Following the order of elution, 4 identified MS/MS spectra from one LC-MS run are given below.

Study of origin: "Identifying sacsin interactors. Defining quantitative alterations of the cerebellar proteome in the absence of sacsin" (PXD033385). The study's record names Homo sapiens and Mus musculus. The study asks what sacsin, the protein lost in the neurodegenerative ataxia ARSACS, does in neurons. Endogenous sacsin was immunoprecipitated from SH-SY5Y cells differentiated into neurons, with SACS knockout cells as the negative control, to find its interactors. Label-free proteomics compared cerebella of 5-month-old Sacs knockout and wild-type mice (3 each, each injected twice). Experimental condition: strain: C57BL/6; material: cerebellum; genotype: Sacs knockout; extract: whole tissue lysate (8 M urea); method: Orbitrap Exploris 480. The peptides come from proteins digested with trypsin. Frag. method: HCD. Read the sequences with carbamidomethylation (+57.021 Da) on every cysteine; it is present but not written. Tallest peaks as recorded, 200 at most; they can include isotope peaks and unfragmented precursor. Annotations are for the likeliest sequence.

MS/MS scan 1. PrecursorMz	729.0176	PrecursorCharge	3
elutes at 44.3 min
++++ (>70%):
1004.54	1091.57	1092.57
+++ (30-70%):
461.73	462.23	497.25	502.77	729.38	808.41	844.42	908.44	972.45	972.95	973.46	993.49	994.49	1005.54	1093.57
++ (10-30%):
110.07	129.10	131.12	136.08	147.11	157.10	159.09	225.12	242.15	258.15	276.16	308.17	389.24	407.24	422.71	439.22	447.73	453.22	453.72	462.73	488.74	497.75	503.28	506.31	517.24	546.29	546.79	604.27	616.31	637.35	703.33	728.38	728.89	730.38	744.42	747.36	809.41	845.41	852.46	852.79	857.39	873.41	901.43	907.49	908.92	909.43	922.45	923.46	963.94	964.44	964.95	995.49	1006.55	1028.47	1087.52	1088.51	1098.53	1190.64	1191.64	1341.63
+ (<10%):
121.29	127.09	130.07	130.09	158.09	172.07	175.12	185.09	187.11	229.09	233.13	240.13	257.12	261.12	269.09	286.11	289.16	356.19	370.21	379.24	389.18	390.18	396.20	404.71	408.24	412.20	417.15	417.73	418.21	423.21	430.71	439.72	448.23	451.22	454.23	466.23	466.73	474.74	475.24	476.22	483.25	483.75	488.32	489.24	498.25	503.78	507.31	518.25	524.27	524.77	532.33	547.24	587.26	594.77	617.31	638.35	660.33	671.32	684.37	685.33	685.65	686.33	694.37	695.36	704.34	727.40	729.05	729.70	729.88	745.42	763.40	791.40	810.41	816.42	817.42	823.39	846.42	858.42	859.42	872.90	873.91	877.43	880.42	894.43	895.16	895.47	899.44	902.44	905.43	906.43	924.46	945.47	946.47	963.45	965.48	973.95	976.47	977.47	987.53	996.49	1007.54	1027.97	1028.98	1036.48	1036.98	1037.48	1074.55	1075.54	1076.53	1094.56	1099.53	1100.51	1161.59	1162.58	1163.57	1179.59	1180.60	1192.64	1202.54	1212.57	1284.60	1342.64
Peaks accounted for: 158.09 -> y1-NH3, 159.09 -> Imm-W, 175.12 -> y1, 225.12 -> b2-NH3, 242.15 -> b2, 289.16 -> y2, 370.21 -> b3, 417.73 -> b8-H2O 2+, 418.21 -> y3, 422.71 -> y7 2+, 423.21 -> y7 2+ iso1, 451.22 -> y8 2+, 483.25 -> b9-H2O 2+, 547.24 -> y4, 660.33 -> y5, 671.32 -> b12 2+, 684.37 -> b6, 747.36 -> y6, 844.42 -> y7, 852.46 -> b8, 872.90 -> y15 2+, 873.41 -> y15 2+ iso1, 873.91 -> y15 2+ iso2, 901.43 -> y8, 902.44 -> y8 iso1, 908.44 -> y16 2+, 963.45 -> y17-H2O 2+, 963.94 -> y17-NH3 2+, 964.44 -> y17-NH3 2+ iso1, 964.95 -> y17-NH3 2+ iso2, 972.45 -> y17 2+, 972.95 -> y17 2+ iso1, 973.46 -> y17 2+ iso2, 973.95 -> y17 2+ iso3, 1027.97 -> y18-NH3 2+, 1028.47 -> y18-NH3 2+ iso1, 1028.98 -> y18-NH3 2+ iso2, 1036.48 -> y18 2+, 1036.98 -> y18 2+ iso1, 1037.48 -> y18 2+ iso2, 1087.52 -> y9, 1098.53 -> b10, 1099.53 -> b10 iso1, 1202.54 -> y10, 1284.60 -> b11, 1341.63 -> b12, 1342.64 -> b12 iso1
Best hit: LQQASRPAMDWGPSLEENR (prob. 99%)
Molecular formula: C92H145N29O31S
Observed mass: 2184.031 Da
Looks chimeric with: LGHVVMGNNAVSPYQQVIEK, charge 3, m/z 728.38; its peaks: 147.11 -> y1, 276.16 -> y2, 308.17 -> b3, 389.24 -> y3, 407.24 -> b4, 506.31 -> b5, 637.35 -> b6, 694.37 -> b7, 744.42 -> y6, 808.41 -> b8, 907.49 -> y7, 922.45 -> b9, 993.49 -> b10, 1004.54 -> y8, 1091.57 -> y9, 1179.59 -> b12, 1190.64 -> y10

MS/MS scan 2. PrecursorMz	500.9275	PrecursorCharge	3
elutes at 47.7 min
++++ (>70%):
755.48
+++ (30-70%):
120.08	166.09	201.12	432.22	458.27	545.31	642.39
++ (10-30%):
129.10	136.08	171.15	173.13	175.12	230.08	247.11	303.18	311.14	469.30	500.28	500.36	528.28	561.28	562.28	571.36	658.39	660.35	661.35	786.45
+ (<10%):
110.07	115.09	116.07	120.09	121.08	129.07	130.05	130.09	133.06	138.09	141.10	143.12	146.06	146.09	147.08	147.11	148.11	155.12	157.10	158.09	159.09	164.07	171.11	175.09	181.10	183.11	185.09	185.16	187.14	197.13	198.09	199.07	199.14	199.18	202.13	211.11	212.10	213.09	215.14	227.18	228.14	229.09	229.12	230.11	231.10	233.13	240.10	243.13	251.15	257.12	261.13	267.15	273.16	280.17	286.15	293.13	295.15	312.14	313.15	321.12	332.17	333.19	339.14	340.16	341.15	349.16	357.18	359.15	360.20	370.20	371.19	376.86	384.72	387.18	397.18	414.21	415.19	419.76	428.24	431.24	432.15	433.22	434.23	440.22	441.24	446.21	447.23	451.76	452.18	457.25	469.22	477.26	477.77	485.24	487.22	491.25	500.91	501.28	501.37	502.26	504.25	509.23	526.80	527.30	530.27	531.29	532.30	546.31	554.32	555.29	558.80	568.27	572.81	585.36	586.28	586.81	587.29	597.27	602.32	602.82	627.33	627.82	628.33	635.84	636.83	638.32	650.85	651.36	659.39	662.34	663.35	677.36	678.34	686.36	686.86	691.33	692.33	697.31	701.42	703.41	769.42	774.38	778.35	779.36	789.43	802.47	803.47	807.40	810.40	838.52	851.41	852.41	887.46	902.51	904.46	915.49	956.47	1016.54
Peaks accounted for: 158.09 -> y1-NH3, 175.12 -> y1, 201.12 -> a2, 202.13 -> a2 iso1, 211.11 -> b2-H2O, 229.12 -> b2, 273.16 -> y4 2+, 286.15 -> y2-NH3, 303.18 -> y2, 341.15 -> internal QTE-H2O, 357.18 -> b3, 359.15 -> internal QTE, 371.19 -> internal EQL, 384.72 -> y6-H2O 2+, 414.21 -> y3-H2O, 415.19 -> y3-NH3, 432.22 -> y3, 433.22 -> y3 iso1, 485.24 -> b4, 487.22 -> internal QQTE, 527.30 -> y4-H2O, 528.28 -> y4-NH3, 545.31 -> y4, 546.31 -> y4 iso1, 568.27 -> b5-H2O, 586.28 -> b5, 587.29 -> b5 iso1, 627.82 -> y10-H2O 2+, 628.33 -> y10-H2O 2+ iso1, 636.83 -> y10 2+, 658.39 -> y5, 659.39 -> y5 iso1, 697.31 -> b6-H2O, 769.42 -> y6-NH3, 786.45 -> y6, 915.49 -> y7, 956.47 -> b8, 1016.54 -> y8
Best hit: DIQQTEQLIEQR (prob. 99%)
Molecular formula: C62H105N19O24
From protein: Nesprin-1 (Syne1, Q6ZWR6)
Observed mass: 1499.761 Da
Looks chimeric with: VM(+15.99)LALPSVR, charge 2, m/z 501.29; its peaks: 247.11 -> b2, 431.24 -> b4, 458.27 -> y4, 571.36 -> y5, 642.39 -> y6, 755.48 -> y7, 902.51 -> y8

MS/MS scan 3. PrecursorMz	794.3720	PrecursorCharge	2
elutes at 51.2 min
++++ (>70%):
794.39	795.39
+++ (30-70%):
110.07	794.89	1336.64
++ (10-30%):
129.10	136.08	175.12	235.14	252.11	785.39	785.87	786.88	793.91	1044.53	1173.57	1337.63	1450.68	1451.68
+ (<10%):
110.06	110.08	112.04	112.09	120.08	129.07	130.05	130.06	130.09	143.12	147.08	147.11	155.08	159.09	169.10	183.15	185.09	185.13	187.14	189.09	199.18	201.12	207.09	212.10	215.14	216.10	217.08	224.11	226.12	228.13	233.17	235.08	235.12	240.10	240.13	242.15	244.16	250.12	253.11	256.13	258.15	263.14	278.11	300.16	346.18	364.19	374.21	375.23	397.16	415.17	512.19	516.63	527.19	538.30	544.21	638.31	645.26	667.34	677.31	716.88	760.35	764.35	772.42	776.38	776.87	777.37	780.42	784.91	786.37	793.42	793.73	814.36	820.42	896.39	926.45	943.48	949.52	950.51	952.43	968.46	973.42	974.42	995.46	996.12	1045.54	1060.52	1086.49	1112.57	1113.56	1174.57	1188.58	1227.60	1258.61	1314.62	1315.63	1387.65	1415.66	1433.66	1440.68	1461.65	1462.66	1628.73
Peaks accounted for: 110.07 -> Imm-H, 112.09 -> Imm-R-NH3, 136.08 -> Imm-Y, 175.12 -> y1, 201.12 -> internal IS, 224.11 -> a2, 235.08 -> b2-NH3, 250.12 -> internal NY-CO, 252.11 -> b2, 253.11 -> b2 iso1, 278.11 -> internal NY, 346.18 -> internal YIS-H2O, 364.19 -> internal YIS, 375.23 -> y3, 397.16 -> b3-H2O, 415.17 -> b3, 527.19 -> b4-NH3, 538.30 -> y4, 645.26 -> b5, 667.34 -> y5, 780.42 -> y6, 943.48 -> y7, 1044.53 -> y8, 1045.54 -> y8 iso1, 1173.57 -> y9, 1174.57 -> y9 iso1, 1336.64 -> y10, 1337.63 -> y10 iso1, 1433.66 -> y11-NH3, 1450.68 -> y11, 1451.68 -> y11 iso1
Best hit: HNYETYLEYISR (prob. 99%)
Molecular formula: C72H102N18O23
Observed mass: 1586.729 Da

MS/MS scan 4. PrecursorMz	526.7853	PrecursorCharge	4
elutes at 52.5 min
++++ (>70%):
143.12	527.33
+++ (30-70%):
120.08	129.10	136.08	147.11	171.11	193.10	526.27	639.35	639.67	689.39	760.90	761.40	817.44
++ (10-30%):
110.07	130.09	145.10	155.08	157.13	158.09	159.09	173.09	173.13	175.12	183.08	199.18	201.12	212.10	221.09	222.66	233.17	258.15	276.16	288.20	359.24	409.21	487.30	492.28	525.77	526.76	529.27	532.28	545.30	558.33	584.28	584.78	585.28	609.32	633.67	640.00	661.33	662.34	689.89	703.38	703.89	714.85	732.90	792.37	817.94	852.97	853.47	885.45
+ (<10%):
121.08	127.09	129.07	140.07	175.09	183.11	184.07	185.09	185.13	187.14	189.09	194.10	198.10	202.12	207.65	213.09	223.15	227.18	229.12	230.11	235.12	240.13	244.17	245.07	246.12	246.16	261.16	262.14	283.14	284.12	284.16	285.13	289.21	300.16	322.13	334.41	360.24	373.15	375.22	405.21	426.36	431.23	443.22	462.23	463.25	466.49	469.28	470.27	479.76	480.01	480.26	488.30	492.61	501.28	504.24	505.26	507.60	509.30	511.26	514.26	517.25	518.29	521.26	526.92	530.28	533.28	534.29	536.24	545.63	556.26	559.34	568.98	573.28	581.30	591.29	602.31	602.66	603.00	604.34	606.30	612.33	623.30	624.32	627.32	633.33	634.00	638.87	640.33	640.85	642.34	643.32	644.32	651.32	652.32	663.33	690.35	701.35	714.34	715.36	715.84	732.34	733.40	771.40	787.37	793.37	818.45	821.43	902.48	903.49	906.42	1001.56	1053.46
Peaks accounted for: 120.08 -> Imm-F, 121.08 -> Imm-F iso1, 129.10 -> y1-H2O, 130.09 -> y1-NH3, 143.12 -> a2, 147.11 -> y1, 171.11 -> b2, 258.15 -> y2-H2O, 300.16 -> internal ALD, 375.22 -> y3, 492.28 -> y8-H2O 2+, 507.60 -> y12 3+, 514.26 -> internal VERE, 545.30 -> y13 3+, 545.63 -> y13 3+ iso1, 568.98 -> y14 3+, 602.66 -> y15 3+, 638.87 -> y10 2+, 703.38 -> y11 2+, 703.89 -> y11 2+ iso1, 760.90 -> y12 2+, 761.40 -> y12 2+ iso1, 817.44 -> y13 2+, 817.94 -> y13 2+ iso1, 818.45 -> y13 2+ iso2, 852.97 -> y14 2+, 853.47 -> y14 2+ iso1, 903.49 -> y15 2+, 1001.56 -> y8
Best hit: AVQTALDEFKVERELVEK (prob. 99%)
Molecular formula: C93H154N24O31
From protein: RB1-inducible coiled-coil protein 1 (Rb1cc1, Q9ESK9)
Observed mass: 2103.112 Da